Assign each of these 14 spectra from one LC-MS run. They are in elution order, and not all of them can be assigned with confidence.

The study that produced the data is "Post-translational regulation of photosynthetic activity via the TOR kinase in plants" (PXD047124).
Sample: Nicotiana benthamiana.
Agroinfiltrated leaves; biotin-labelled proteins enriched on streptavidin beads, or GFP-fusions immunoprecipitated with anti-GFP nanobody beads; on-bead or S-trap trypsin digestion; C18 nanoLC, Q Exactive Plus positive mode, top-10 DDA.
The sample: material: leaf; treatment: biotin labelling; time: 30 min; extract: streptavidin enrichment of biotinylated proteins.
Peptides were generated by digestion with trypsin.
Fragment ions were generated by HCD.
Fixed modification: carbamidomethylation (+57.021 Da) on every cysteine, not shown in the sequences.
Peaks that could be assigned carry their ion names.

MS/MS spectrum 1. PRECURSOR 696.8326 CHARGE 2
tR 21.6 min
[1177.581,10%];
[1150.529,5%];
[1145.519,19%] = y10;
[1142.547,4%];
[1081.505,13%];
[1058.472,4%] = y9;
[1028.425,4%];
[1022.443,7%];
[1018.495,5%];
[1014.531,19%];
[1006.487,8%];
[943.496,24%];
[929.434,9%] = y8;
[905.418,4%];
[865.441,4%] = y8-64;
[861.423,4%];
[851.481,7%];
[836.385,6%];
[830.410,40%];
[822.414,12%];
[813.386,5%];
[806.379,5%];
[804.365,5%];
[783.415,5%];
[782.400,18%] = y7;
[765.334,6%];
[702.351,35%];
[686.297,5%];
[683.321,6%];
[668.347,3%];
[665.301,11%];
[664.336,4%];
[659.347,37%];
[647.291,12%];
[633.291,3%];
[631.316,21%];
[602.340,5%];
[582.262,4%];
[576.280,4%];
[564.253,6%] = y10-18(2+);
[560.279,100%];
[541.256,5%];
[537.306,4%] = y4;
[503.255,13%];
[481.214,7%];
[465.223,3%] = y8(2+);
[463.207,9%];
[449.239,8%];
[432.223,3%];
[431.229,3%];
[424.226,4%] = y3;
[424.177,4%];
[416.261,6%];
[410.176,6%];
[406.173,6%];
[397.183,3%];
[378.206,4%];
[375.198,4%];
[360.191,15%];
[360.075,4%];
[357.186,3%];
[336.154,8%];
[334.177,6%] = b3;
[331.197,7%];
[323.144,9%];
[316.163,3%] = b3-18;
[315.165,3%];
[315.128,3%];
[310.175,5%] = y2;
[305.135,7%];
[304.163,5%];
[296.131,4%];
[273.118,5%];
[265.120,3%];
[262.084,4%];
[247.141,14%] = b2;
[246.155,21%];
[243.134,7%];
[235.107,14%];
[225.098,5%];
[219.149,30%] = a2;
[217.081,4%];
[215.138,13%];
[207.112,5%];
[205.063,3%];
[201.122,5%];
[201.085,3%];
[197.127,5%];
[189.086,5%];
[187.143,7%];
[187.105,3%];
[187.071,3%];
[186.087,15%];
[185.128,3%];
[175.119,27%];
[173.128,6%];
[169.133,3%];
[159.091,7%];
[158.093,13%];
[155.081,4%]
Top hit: VFSEM(+15.99)GTSLNYK isolated at M+1 [more likely than not, 75%]; alternatively something else [less likely, 25%]

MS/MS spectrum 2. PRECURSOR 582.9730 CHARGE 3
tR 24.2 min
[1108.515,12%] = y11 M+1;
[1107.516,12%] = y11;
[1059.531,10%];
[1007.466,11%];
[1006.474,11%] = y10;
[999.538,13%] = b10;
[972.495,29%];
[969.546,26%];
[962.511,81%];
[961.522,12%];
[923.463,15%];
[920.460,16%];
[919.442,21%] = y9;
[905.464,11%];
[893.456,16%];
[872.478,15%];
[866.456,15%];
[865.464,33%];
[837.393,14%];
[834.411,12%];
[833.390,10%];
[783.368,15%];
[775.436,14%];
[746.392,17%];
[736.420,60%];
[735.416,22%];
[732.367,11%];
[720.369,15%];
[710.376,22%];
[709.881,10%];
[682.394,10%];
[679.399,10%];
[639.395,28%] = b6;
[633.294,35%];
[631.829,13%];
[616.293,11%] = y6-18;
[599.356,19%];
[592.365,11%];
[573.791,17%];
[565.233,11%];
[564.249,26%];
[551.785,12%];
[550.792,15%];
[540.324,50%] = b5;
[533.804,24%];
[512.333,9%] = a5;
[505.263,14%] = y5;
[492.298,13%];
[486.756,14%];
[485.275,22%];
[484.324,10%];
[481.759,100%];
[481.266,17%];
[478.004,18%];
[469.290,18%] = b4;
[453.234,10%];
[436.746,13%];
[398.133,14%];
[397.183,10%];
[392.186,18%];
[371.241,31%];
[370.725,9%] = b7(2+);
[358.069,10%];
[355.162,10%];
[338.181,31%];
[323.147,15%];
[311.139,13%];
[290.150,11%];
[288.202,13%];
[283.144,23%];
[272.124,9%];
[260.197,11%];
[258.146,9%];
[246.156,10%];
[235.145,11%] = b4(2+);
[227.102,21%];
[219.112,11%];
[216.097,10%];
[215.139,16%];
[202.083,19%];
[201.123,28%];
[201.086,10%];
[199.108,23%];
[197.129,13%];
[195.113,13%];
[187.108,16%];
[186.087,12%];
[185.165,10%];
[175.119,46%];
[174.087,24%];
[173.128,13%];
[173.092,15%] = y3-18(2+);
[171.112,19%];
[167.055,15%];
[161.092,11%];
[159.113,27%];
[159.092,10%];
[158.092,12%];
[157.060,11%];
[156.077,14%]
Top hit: RLAQAVTSGDLEAAESK isolated at M+1 [more likely than not, 75%]; alternatively something else [less likely, 25%]

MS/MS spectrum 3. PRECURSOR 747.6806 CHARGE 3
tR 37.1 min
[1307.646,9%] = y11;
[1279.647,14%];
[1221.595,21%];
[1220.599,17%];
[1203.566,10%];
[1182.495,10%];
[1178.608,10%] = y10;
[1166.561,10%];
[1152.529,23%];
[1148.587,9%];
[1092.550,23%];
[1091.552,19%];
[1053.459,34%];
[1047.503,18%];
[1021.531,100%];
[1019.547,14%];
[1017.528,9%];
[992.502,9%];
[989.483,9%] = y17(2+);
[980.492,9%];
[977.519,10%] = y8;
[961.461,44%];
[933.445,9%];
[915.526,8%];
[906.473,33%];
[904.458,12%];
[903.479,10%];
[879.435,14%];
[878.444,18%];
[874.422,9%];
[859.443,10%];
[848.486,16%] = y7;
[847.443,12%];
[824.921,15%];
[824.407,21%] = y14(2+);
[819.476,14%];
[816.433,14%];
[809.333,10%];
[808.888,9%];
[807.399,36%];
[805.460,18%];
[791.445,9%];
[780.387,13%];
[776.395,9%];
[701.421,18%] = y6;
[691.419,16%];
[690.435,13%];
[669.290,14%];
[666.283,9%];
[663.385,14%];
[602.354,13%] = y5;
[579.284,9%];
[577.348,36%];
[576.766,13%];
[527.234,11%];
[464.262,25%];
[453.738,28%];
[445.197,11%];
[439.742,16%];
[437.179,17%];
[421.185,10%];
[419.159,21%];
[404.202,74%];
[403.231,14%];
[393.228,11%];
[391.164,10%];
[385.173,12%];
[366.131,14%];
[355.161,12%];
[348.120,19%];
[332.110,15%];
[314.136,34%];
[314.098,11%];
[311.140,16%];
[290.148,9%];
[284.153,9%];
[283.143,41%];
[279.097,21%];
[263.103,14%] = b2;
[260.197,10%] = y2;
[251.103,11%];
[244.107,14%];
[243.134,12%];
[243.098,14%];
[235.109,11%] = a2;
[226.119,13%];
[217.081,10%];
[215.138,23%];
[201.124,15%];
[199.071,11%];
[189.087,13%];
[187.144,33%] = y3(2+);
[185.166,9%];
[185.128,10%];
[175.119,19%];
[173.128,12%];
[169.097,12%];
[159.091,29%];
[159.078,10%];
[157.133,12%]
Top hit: FDDTNPDKESNEFVDNLLK isolated at M+1 [about even, 60%]; alternatively FDDTN(+0.98)PDKESNEFVDNLLK [less likely, 30%]
A deamidated peptide is hard to tell from a heavier isotope of the unmodified one.

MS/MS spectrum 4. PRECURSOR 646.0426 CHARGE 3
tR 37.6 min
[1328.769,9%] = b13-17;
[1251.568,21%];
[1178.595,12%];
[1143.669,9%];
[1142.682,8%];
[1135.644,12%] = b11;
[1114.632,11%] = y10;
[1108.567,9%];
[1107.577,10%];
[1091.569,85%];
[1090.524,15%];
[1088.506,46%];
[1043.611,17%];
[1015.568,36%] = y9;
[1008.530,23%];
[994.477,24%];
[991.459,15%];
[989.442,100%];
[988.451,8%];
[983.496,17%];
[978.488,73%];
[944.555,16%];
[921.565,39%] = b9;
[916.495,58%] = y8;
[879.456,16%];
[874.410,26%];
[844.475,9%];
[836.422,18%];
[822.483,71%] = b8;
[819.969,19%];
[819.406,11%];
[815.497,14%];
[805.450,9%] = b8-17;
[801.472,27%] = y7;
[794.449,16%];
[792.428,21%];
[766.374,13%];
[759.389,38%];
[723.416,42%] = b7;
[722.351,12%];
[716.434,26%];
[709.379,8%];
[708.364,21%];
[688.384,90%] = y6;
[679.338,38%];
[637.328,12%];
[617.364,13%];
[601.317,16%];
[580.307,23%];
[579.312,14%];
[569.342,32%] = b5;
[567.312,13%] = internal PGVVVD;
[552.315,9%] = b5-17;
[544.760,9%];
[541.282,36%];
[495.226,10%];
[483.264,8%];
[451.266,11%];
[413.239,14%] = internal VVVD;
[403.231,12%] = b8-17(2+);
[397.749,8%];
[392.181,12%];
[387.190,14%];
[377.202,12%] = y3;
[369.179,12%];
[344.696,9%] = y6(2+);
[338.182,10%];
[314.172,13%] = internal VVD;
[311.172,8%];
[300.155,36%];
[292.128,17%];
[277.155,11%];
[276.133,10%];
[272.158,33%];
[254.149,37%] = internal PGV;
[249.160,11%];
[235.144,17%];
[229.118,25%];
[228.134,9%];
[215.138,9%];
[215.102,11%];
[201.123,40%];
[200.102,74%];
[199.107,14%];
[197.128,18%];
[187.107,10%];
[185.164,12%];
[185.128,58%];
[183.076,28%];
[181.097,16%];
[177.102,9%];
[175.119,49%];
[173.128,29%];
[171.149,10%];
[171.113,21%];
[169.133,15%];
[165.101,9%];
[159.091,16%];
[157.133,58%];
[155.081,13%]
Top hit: KNVNLPGVVVDLPTLTEK [highly likely, 90%]
Mods: none
Molecular formula: C87H150N22O27
Calculated mass: 1935.1041 Da
Intensity explained: 24%
Bond coverage: 8 of 17

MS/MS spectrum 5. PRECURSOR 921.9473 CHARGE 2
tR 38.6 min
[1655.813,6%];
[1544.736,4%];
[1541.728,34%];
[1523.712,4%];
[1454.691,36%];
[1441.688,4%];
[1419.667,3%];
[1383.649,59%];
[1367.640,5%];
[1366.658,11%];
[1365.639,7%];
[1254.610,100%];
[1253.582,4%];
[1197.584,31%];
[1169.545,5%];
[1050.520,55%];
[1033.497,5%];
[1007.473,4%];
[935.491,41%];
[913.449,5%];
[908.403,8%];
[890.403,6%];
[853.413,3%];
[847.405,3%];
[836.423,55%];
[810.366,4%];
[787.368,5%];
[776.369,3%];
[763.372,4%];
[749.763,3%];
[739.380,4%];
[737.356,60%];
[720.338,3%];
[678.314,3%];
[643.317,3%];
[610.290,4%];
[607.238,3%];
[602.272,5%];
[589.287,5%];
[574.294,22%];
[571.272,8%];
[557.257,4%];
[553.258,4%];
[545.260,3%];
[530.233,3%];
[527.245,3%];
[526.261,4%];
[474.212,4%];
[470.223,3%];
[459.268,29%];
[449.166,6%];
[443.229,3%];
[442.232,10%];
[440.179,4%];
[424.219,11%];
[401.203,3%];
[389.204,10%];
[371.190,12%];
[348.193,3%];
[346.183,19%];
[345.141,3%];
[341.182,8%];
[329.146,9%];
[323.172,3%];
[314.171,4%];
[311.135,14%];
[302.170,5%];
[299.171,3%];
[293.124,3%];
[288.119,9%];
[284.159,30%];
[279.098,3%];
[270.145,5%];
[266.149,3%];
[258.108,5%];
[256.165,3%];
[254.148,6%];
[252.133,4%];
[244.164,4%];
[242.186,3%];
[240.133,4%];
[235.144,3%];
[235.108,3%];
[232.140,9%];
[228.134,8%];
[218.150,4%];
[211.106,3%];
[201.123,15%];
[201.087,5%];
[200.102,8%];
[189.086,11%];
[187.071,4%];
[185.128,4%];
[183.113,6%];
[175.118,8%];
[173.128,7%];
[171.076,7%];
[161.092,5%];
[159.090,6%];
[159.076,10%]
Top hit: unassigned

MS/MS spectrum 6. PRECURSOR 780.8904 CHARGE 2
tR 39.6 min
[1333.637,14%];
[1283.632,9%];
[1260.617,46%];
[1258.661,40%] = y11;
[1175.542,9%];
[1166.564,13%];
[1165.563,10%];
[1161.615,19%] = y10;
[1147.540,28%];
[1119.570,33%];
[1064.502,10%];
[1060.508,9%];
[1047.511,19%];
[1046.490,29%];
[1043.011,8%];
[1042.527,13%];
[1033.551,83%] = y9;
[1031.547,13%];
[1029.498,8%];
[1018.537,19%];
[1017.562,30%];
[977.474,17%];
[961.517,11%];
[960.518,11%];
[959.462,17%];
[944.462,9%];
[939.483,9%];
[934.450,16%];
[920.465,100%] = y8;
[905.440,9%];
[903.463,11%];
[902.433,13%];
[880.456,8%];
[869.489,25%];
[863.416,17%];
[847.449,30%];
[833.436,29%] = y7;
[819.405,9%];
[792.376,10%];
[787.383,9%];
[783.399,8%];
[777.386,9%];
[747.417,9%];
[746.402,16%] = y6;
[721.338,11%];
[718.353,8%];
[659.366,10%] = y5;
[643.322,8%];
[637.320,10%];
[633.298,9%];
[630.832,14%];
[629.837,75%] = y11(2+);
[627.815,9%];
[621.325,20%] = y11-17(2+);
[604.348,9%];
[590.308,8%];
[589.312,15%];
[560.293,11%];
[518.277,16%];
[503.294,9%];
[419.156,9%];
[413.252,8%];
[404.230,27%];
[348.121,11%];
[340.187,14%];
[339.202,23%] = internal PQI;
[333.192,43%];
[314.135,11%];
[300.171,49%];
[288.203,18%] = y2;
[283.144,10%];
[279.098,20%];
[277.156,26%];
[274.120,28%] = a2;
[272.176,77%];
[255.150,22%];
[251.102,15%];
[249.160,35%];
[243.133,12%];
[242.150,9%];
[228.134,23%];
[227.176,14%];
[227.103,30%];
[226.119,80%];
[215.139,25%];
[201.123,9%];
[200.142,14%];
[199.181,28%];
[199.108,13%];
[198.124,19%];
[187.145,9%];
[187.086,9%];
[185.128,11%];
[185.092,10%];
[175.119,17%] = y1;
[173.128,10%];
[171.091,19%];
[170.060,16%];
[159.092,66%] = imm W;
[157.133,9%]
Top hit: DWPQISSSLEEIR isolated at M+1 [almost certain, 98%]
Mods: none
Molecular formula: C68H106N18O24
Calculated mass: 1558.7627 Da
Intensity explained: 27%
Bond coverage: 9 of 12
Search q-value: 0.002

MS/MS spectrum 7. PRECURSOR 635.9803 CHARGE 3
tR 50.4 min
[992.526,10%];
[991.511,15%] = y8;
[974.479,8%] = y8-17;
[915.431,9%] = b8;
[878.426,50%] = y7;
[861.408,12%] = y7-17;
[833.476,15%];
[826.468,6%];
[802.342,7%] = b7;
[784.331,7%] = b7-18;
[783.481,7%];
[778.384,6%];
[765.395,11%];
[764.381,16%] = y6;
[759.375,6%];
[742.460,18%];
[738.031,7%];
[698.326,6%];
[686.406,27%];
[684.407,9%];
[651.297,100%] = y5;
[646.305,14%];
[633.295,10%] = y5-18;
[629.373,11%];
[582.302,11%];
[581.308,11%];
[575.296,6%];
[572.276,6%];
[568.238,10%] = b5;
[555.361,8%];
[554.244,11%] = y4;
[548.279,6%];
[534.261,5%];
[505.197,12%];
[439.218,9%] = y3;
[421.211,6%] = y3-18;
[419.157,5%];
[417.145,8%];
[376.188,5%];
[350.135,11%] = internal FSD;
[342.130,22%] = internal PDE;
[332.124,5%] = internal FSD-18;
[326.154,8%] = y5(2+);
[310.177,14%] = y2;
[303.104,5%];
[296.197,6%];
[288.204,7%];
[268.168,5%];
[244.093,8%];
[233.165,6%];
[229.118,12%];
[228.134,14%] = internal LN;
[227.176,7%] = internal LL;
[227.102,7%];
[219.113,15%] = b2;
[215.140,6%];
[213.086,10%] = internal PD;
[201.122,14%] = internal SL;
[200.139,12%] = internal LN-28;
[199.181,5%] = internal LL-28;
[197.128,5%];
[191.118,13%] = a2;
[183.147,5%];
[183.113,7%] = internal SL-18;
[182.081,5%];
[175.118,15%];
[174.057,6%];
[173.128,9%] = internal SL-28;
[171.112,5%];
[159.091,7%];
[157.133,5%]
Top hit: FAFSDFSLLNLPDEYK [about even, 50%]; alternatively FSFADFSLLNLPDEYK [about even, 45%]
More than one peptide fits the precursor and some of the fragments.

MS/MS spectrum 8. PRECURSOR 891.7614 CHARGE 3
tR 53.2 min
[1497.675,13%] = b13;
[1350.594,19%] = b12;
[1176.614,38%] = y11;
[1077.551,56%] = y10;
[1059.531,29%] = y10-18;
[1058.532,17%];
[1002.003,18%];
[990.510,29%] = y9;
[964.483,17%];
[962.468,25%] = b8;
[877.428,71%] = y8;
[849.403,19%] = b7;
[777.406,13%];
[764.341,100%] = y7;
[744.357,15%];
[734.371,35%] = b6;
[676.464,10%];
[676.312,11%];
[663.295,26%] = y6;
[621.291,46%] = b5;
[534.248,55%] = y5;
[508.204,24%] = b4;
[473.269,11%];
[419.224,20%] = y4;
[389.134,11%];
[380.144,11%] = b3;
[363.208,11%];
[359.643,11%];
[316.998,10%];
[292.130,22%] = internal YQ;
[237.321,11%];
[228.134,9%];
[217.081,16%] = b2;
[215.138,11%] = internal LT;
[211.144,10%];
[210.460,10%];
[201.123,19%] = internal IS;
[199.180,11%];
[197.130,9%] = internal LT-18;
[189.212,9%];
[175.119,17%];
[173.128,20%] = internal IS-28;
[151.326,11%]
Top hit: TDYQLIDISEDGFVSLLTEN(+0.98)GNTK [almost certain, 98%]
Mods: deamidation on N20
Molecular formula: C116H181N27O45
Calculated mass: 2672.2705 Da
Intensity explained: 74%
Bond coverage: 16 of 23
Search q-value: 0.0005

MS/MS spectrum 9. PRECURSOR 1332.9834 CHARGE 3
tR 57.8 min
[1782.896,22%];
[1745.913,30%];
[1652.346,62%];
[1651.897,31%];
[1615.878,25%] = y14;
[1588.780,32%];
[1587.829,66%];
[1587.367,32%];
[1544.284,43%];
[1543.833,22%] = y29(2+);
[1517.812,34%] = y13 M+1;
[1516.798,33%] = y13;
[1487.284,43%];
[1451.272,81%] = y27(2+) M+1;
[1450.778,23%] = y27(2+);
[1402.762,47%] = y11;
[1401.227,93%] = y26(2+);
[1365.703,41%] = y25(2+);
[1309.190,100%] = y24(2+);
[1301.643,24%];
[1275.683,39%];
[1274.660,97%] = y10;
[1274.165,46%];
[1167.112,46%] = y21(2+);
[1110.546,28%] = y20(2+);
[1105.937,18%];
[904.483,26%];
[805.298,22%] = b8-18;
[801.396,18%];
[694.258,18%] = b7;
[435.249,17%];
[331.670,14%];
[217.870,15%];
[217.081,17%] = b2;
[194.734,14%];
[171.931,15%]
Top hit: TDSEGGFESDAVAIANVLETSSAEVGGKPYYYLSVLTR isolated at M+1 [less likely, 30%]; alternatively something else [more likely than not, 70%]

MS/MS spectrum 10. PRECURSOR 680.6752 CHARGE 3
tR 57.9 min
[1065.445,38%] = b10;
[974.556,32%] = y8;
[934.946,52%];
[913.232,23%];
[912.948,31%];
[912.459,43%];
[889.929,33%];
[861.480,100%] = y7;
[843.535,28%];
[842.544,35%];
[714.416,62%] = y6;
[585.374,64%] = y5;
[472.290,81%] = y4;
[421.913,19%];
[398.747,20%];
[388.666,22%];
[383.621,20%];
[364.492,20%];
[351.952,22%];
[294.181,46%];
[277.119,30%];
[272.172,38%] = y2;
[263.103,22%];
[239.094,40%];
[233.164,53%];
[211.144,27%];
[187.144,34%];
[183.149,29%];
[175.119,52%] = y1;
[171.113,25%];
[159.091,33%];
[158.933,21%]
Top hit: DGYSEEIAEALFEISLPR isolated at M+1 [highly likely, 90%]
Mods: none
Molecular formula: C91H139N21O32
Calculated mass: 2037.9895 Da
Intensity explained: 39%
Bond coverage: 7 of 17
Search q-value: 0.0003

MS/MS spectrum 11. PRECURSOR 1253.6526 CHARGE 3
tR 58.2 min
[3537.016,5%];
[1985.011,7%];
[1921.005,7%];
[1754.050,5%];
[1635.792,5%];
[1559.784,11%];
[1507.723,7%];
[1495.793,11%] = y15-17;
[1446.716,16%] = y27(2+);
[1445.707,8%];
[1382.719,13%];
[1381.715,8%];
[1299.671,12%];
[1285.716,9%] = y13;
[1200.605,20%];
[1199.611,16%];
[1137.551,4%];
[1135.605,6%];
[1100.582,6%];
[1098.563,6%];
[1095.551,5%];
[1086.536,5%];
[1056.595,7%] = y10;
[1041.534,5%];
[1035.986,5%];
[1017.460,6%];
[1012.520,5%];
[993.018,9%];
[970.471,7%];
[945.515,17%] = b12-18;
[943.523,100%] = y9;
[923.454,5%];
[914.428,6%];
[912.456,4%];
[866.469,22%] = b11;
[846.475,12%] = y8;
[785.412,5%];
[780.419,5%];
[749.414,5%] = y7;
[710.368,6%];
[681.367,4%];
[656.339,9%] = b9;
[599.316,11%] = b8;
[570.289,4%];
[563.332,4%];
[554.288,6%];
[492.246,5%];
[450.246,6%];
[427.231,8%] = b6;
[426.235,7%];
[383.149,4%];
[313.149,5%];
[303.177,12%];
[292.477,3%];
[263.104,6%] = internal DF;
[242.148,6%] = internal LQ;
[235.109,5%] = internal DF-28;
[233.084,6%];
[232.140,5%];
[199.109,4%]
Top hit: AAGAGVTAGPIPEDFFQN(+0.98)TISSLQVAASLPPPGTFLSK isolated at M+1 [less likely, 35%]; alternatively AAGAGVTAGPIPEDFFQ(+0.98)NTISSLQVAASLPPPGTFLSK isolated at M+1 [less likely, 10%]; alternatively AAGAGVTAGPIPEDFFQNTISSLQVAASLPPPGTFLSK isolated at M+2 [less likely, 10%]; alternatively AAGAGVTAGPIPEDFFQNTISSLQ(+0.98)VAASLPPPGTFLSK isolated at M+1 [less likely, 5%]; alternatively something else [about even, 40%]
A deamidated peptide is hard to tell from a heavier isotope of the unmodified one.

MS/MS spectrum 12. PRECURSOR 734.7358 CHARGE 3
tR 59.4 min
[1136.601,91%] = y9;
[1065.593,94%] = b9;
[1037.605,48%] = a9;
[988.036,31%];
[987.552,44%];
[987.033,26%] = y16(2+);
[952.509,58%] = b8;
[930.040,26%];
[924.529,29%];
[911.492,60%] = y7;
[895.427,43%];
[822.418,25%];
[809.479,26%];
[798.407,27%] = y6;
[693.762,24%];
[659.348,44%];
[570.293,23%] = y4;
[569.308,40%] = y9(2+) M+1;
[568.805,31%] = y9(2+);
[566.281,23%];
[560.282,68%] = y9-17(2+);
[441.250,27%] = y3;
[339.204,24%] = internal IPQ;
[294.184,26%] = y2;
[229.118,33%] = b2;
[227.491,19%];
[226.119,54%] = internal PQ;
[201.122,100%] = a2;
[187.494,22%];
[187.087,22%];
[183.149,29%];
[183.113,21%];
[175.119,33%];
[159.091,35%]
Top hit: DLDEIRPIIPQLLDEFFK isolated at M+1 [highly likely, 90%]
Mods: none
Molecular formula: C103H161N23O30
Calculated mass: 2200.1780 Da
Intensity explained: 63%
Bond coverage: 8 of 17
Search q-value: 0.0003

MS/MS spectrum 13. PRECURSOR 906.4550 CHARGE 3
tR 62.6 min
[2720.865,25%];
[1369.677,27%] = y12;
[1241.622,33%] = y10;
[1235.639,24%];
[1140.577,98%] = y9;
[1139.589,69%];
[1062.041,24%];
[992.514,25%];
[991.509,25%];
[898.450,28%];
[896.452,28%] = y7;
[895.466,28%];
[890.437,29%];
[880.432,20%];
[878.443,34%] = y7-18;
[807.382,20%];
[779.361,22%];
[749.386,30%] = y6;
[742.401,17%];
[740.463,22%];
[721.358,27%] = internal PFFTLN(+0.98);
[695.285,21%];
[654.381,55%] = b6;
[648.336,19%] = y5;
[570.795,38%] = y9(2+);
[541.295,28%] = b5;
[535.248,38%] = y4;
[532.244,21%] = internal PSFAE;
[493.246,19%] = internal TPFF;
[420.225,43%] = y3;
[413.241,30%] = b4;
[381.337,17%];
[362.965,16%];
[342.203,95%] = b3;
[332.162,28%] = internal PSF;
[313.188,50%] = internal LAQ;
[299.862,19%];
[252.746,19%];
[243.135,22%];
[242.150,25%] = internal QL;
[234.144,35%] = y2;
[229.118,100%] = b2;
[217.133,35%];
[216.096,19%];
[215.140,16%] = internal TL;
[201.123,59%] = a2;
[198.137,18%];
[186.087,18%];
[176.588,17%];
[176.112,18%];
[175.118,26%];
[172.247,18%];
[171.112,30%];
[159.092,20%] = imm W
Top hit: DLLAQLYPSFAEGATPFFTLN(+0.98)WSK [almost certain, 99%]
Mods: deamidation on N21
Molecular formula: C130H185N27O37
Calculated mass: 2716.3425 Da
Intensity explained: 59%
Bond coverage: 14 of 23
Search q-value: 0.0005

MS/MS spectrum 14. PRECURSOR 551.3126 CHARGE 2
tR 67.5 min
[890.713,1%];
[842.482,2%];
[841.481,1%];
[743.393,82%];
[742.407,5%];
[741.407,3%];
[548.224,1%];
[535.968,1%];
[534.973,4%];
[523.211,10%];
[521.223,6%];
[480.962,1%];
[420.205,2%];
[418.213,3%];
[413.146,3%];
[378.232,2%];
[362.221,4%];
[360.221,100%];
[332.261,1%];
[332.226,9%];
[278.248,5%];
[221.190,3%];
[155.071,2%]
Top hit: no confident match